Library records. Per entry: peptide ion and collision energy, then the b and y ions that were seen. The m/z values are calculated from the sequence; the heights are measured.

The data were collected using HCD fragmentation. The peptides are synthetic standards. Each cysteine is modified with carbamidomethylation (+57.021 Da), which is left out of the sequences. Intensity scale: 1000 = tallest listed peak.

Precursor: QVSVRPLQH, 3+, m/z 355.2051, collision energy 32
[156.077, 1000] "y1"
[247.640, 7] "y4^2"
[284.135, 24] "y2"
[325.690, 42] "y5^2"
[375.224, 37] "y6^2"
[390.740, 12] "b7^2"
[397.219, 17] "y3"
[418.741, 121] "y7^2"
[468.275, 6] "y8^2"
[494.272, 40] "y4"
[650.373, 26] "y5"
[780.473, 33] "b7"
[836.474, 14] "y7"

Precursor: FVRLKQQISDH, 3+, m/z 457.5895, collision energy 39
[156.077, 1000] "y1"
[202.126, 17] "b3^2"
[236.114, 4] "y4^2"
[247.144, 38] "b2"
[258.668, 1] "b4^2"
[271.104, 197] "y2"
[322.716, 17] "b5^2"
[358.136, 234] "y3"
[386.745, 76] "b6^2"
[403.245, 144] "b3"
[428.220, 2] "y7^2"
[450.774, 11] "b7^2"
[471.220, 59] "y4"
[516.329, 36] "b4"
[550.832, 1] "b9^2"
[562.812, 6] "y9^2"
[599.278, 6] "y5"
[612.346, 8] "y10^2"
[644.424, 97] "b5"
[727.337, 2] "y6"
[772.483, 20] "b6"
[900.541, 8] "b7"

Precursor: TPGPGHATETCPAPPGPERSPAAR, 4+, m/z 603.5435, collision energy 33
[175.119, 44] "y1"
[199.108, 34] "b2"
[256.129, 13] "b3"
[309.653, 12] "b7^2"
[329.193, 9] "y6^2"
[346.521, 11] "y10^3"
[360.177, 17] "b8^2"
[378.872, 187] "y11^3"
[414.246, 4] "y4"
[424.698, 67] "b9^2"
[434.902, 54] "y13^3"
[470.752, 18] "y9^2"
[475.222, 63] "b10^2"
[488.246, 37] "y14^3"
[519.278, 156] "y10^2"
[547.262, 13] "b6"
[555.238, 26] "b11^2"
[564.942, 8] "y16^3"
[567.804, 706] "y11^2"
[598.625, 57] "y17^3"
[603.323, 592] "y12^2"
[618.299, 21] "b7"
[651.849, 1000] "y13^2"
[719.347, 30] "b8"
[719.348, 30] "y21^3"
[731.865, 82] "y14^2"
[738.355, 48] "y22^3"
[770.706, 21] "y23^3"
[782.388, 47] "y15^2"
[846.910, 15] "y16^2"
[848.390, 41] "b9"
[897.434, 16] "y17^2"
[949.437, 40] "b10"
[1109.468, 46] "b11"
[1277.558, 8] "b13"

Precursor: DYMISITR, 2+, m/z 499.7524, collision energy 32
[175.119, 113] "y1"
[276.167, 55] "y2"
[279.098, 688] "b2"
[360.707, 3] "y6^2"
[389.251, 92] "y3"
[410.138, 114] "b3"
[476.283, 1000] "y4"
[523.222, 6] "b4"
[589.367, 976] "y5"
[720.407, 1000] "y6"

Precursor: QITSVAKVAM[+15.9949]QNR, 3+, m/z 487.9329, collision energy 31
[175.119, 76] "y1"
[242.150, 103] "b2"
[282.632, 11] "y4^2"
[289.162, 39] "y2"
[318.150, 29] "y5^2"
[343.198, 14] "b3"
[367.684, 27] "y6^2"
[417.220, 100] "y3"
[431.732, 223] "y7^2"
[467.250, 658] "y8^2"
[516.785, 474] "y9^2"
[529.298, 16] "b5"
[560.301, 650] "y10^2"
[564.256, 131] "y4"
[600.335, 24] "b6"
[610.824, 1000] "y11^2"
[635.293, 488] "y5"
[644.340, 11] "b12^2"
[667.366, 82] "y12^2"
[734.361, 398] "y6"
[862.456, 123] "y7"
[933.493, 78] "y8"
[1032.562, 10] "y9"

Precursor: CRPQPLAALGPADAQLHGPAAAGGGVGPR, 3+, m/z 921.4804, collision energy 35
[159.073, 10] "b2^2"
[175.119, 44] "y1"
[243.145, 11] "y5^2"
[272.172, 18] "y2"
[317.139, 84] "b2"
[320.155, 10] "b5^2"
[329.193, 40] "y3"
[376.697, 23] "b6^2"
[428.262, 10] "y4"
[447.734, 64] "b8^2"
[485.283, 15] "y5"
[504.276, 10] "b9^2"
[532.787, 45] "b10^2"
[542.250, 66] "b4"
[552.289, 154] "y13^2"
[581.313, 38] "b11^2"
[599.326, 76] "y7"
[608.831, 13] "y14^2"
[616.832, 12] "b12^2"
[670.363, 137] "y8"
[674.346, 25] "b13^2"
[708.379, 28] "y16^2"
[709.864, 18] "b14^2"
[741.400, 105] "y9"
[752.387, 45] "b6"
[765.892, 11] "y17^2"
[773.893, 11] "b15^2"
[812.437, 65] "y10"
[823.424, 113] "b7"
[830.435, 14] "b16^2"
[849.937, 19] "y19^2"
[878.448, 25] "y20^2"
[894.461, 191] "b8"
[909.490, 571] "y11"
[927.476, 24] "b18^2"
[966.512, 1000] "y12"
[1007.545, 246] "b9"
[1064.567, 270] "b10"
[1103.570, 366] "y13"
[1111.068, 12] "b23^2"
[1111.095, 12] "y25^2"
[1216.655, 79] "y14"
[1232.657, 23] "b12"
[1344.713, 16] "y15"
[1347.684, 257] "b13"
[1415.750, 22] "y16"
[1418.721, 42] "b14"
[1530.777, 19] "y17"
[1546.779, 62] "b15"
[1601.814, 12] "y18"
[1659.864, 61] "b16"
[1755.889, 14] "y20"

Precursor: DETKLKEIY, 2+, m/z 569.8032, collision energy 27
[182.081, 815] "y1"
[245.077, 702] "b2"
[295.165, 326] "y2"
[346.124, 147] "b3"
[358.203, 15] "b6^2"
[397.245, 38] "y6^2"
[422.724, 223] "b7^2"
[424.208, 35] "y3"
[447.768, 657] "y7^2"
[474.219, 82] "b4"
[479.266, 1000] "b8^2"
[512.290, 209] "y8^2"
[552.303, 213] "y4"
[587.304, 193] "b5"
[665.387, 227] "y5"
[715.398, 100] "b6"
[793.482, 166] "y6"
[844.441, 339] "b7"
[894.529, 230] "y7"
[957.525, 274] "b8"

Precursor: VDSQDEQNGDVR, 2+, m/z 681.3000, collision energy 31
[175.119, 261] "y1"
[215.103, 375] "b2"
[274.187, 867] "y2"
[446.236, 161] "y4"
[560.279, 458] "y5"
[574.252, 196] "y10^2"
[688.337, 493] "y6"
[817.380, 524] "y7"
[932.407, 1000] "y8"
[1060.465, 130] "y9"
[1147.497, 203] "y10"
[1262.524, 175] "y11"

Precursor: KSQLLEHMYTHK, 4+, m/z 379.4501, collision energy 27
[147.113, 923] "y1"
[216.134, 258] "b2"
[272.799, 169] "y6^3"
[284.172, 228] "y2"
[344.193, 619] "b3"
[385.219, 224] "y3"
[408.695, 868] "y6^2"
[418.735, 106] "b7^2"
[457.277, 479] "b4"
[473.216, 668] "y7^2"
[529.758, 1000] "y8^2"
[548.283, 409] "y4"
[586.300, 295] "y9^2"
[679.323, 474] "y5"
[816.382, 212] "y6"
[945.425, 76] "y7"

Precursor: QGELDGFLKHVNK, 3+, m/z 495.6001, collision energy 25
[147.113, 74] "y1"
[186.087, 13] "b2"
[249.145, 46] "y4^2"
[261.156, 125] "y2"
[313.193, 14] "y5^2"
[360.224, 65] "y3"
[369.735, 66] "y6^2"
[443.269, 40] "y7^2"
[471.780, 792] "y8^2"
[497.283, 138] "y4"
[529.293, 1000] "y9^2"
[543.241, 15] "b5"
[585.835, 595] "y10^2"
[625.378, 93] "y5"
[650.356, 169] "y11^2"
[669.844, 85] "b12^2"
[678.867, 270] "y12^2"
[738.462, 52] "y6"

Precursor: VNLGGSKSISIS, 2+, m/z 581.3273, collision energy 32
[106.050, 98] "y1"
[214.119, 1000] "b2"
[219.134, 144] "y2"
[306.166, 26] "y3"
[327.203, 102] "b3"
[384.224, 18] "b4"
[441.246, 13] "b5"
[472.264, 19] "b10^2"
[528.278, 20] "b6"
[528.806, 9] "b11^2"
[634.377, 43] "y6"
[656.373, 27] "b7"
[721.409, 39] "y7"
[743.405, 77] "b8"
[778.430, 114] "y8"
[835.452, 486] "y9"
[856.489, 65] "b9"
[943.521, 271] "b10"
[948.536, 300] "y10"
[1056.605, 8] "b11"
[1062.579, 52] "y11"

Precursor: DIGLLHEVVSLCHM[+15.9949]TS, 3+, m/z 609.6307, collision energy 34
[106.050, 437] "y1"
[207.098, 49] "y2"
[229.118, 1000] "b2"
[286.140, 236] "b3"
[354.133, 84] "y3"
[382.657, 39] "y6^2"
[399.224, 58] "b4"
[491.192, 249] "y4"
[512.308, 37] "b5"
[649.367, 311] "b6"
[651.223, 277] "y5"
[658.292, 230] "y11^2"
[714.834, 86] "y12^2"
[764.307, 86] "y6"
[771.376, 132] "y13^2"
[778.409, 235] "b7"
[799.887, 686] "y14^2"
[851.339, 371] "y7"
[877.478, 285] "b8"
[950.407, 140] "y8"
[976.546, 90] "b9"
[1049.475, 60] "y9"
[1063.578, 43] "b10"
[1178.518, 79] "y10"

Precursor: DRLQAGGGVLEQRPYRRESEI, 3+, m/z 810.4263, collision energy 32
[272.135, 234] "b2"
[385.219, 89] "b3"
[513.278, 66] "b4"
[525.272, 58] "y8^2"
[603.323, 80] "y9^2"
[633.320, 360] "y5"
[667.352, 1000] "y10^2"
[690.871, 274] "b13^2"
[789.421, 76] "y6"
[854.448, 73] "b9"
[898.979, 95] "b16^2"
[923.482, 113] "y16^2"
[959.000, 168] "y17^2"
[1023.030, 112] "y18^2"
[1049.537, 89] "y8"
[1079.572, 180] "y19^2"
[1096.575, 301] "b11"